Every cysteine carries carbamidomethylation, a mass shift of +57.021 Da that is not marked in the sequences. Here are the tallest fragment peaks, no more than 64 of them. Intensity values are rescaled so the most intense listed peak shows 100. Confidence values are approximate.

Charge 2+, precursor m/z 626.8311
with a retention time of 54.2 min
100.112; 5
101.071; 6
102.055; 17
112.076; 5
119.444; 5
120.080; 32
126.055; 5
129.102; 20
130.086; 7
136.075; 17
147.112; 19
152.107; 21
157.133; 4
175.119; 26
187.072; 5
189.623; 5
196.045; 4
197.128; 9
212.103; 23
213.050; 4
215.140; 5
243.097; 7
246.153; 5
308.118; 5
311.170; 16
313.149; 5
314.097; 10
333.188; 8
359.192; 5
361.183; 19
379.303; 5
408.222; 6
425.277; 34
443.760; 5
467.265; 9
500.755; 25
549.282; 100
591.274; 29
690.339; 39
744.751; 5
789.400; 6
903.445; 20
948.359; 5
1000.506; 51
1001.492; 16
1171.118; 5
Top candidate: [Acetyl]-LPPNVVEESAR
Reliability: 99%
Chemical formula: C54H89N15O19 | Theoretical neutral mass: 1251.6459 Da | Mass error: +1.4 ppm | Matched intensity: 54% | Protein: Alpha-2-macroglobulin (A2M, P01023) | Taxon: Homo sapiens
Explained peaks: 175.119 = y1 | 246.153 = y2 | 333.188 = y3 | 591.274 = y5 | 690.339 = y6 | 789.400 = y7 | 903.445 = y8 | 1000.506 = y9 | 500.755 = y9(2+) | 549.282 = y10(2+) | 212.103 = int(PN) | 311.170 = int(PNV) | 408.222 = int(PPNV) | 102.055 = Imm-E

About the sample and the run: In terms of species, the sample is from Homo sapiens. Recorded for this sample: run type: fraction series; material: post-mortem brain tissue; clinical group: dementia; fraction: ERLIC fraction 10. Proteolytic enzyme: trypsin. The method of fragmentation was HCD.